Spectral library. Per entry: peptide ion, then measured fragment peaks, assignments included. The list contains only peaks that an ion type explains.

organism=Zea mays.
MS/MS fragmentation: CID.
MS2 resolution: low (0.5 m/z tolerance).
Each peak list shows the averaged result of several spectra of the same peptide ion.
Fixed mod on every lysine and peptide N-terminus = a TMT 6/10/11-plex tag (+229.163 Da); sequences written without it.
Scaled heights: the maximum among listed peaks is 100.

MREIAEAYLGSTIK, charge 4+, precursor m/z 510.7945
376.41	100	y1
377.46	6	y1 isotope
515.78	15	b7^2
597.37	87	b8^2
641.50	10	y10^2
654.06	37	b9^2
682.56	76	b10^2
725.98	7	b11^2
767.56	27	b12-H2O^2
776.44	22	b12^2
ID confidence: firm, 99%

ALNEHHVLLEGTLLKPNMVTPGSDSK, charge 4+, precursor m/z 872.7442
410.34	11	y6^2
460.83	5	y7^2
463.46	16	y2
466.37	26	b6^2
515.75	20	b7^2
528.28	4	b3
572.50	40	b8^2
628.88	21	b9^2
657.28	10	b4
665.42	7	y4
681.36	9	y11^2
693.58	45	b10^2
709.95	100	b15^3
722.12	20	b11^2
794.46	20	b5
795.58	6	b5 isotope
828.96	19	b13^2
885.64	8	b14^2
916.62	41	y13^2
920.50	17	y7
973.12	7	y14^2
1023.84	9	y15^2
1043.11	5	y16-H2O^2
1052.43	38	y16^2
1064.40	47	b15^2
1107.76	4	y17-H2O^2
1116.61	19	y17^2
1173.12	7	y18^2
1229.96	16	y19^2
1284.73	18	b19^2
1335.34	12	b20^2
1361.71	57	y11
1362.71	16	y11 isotope
ID confidence: firm, 99%

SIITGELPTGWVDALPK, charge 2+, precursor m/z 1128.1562
412.32	3	b2-H2O
430.37	12	b2
657.48	39	y4
812.52	5	b6-H2O
871.60	9	y6
943.60	100	b7
1294.79	4	y10-H2O
1366.67	2	b11-H2O
1425.71	22	y11
1426.81	11	y11 isotope
1483.76	14	b12
1598.81	45	b13
1599.88	26	b13 isotope
1669.87	26	b14
1782.96	61	b15
1783.96	43	b15 isotope
ID confidence: firm, 99%